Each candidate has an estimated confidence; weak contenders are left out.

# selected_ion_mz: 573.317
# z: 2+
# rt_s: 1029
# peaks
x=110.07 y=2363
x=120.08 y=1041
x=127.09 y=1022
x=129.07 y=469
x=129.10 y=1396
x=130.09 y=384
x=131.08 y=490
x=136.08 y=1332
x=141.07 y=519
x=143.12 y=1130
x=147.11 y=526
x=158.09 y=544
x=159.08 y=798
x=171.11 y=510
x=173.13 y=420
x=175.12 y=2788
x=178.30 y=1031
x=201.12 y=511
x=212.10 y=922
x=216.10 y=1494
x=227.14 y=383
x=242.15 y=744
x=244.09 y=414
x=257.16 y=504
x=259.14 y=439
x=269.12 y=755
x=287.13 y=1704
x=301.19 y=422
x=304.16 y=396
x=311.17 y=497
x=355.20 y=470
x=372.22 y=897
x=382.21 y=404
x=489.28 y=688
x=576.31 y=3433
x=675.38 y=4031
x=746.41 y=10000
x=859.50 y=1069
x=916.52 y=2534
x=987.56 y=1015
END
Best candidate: ASAGIAVSSQVR (prob. 99%)
Monoisotopic mass: 1144.6200 Da
Matched intensity: 73%
Bond coverage: 8 of 11
Precursor neutral mass: 1144.619 Da
Order taken from the database: A1-S2, S9-V11
Identified fragments:
| m/z | ion |
|---|---|
| 129.07 | internal AG |
| 131.08 | a2 |
| 141.07 | b2-H2O |
| 143.12 | internal GI-CO |
| 158.09 | y1-NH3 |
| 159.08 | b2 |
| 171.11 | internal GI |
| 175.12 | y1 |
| 212.10 | b3-H2O |
| 216.10 | internal SQ |
| 242.15 | internal AGI |
| 257.16 | y2-NH3 |
| 259.14 | a4 |
| 269.12 | b4-H2O |
| 287.13 | b4 |
| 382.21 | b5-H2O |
| 489.28 | y4 |
| 576.31 | y5 |
| 675.38 | y6 |
| 746.41 | y7 |
| 859.50 | y8 |
| 916.52 | y9 |
| 987.56 | y10 |

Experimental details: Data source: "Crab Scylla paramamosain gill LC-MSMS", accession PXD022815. Taxon: Scylla paramamosain. The sample was digested using trypsin. Spectra from Orbitrap Fusion Lumos, fragmentation method HCD.